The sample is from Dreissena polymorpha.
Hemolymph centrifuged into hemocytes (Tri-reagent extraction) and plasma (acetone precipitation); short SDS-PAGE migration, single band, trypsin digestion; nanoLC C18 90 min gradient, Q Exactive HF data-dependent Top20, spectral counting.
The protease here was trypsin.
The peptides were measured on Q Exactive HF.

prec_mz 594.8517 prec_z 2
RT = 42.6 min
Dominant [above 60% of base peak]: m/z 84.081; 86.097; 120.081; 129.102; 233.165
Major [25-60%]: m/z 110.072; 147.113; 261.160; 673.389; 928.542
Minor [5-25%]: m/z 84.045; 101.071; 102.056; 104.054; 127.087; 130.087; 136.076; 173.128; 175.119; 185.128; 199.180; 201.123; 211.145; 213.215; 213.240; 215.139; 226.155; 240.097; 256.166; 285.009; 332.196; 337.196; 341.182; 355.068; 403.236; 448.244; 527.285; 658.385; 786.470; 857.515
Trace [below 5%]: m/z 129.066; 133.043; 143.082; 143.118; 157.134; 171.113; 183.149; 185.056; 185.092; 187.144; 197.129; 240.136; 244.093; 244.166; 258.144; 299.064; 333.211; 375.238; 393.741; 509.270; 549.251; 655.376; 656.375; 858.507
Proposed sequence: FLAALPKDSVK
Assignment confidence: confident
Mass error: -2.2 ppm
Cleavages seen: 7 of 10
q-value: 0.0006
Protein: Dyp-type peroxidase C-terminal domain-containing protein (DPMN_065845, A0A9D4BSD4)
Location: 196-206
Order not shown by the fragments: F1-L2, P6-K7, S9-V10
Fragment assignments: 147.11 = y1 +K, 333.21 = y3 +SV, 448.24 = y4 +D, 673.39 = y6 +PK, 337.20 = y6++, 786.47 = y7 +L, 393.74 = y7++, 857.52 = y8 +A, 928.54 = y9 +A, 261.16 = b2 +FL, 332.20 = b3 +A, 403.24 = b4 +A, 129.10 = y1-H2O, 130.09 = y1-NH3, 655.38 = y6-H2O, 233.17 = a2, 375.24 = a4, 143.08 = internal-AA, 157.13 = internal-LA-CO, 183.15 = internal-LP-CO, 185.13 = internal-LA, 211.15 = internal-LP, 226.16 = internal-PK, 256.17 = internal-LAA, 341.18 = internal-PKD, 527.29 = internal-PKDSV, 84.08 = immonium K-NH3, 86.10 = immonium L/I, 120.08 = immonium F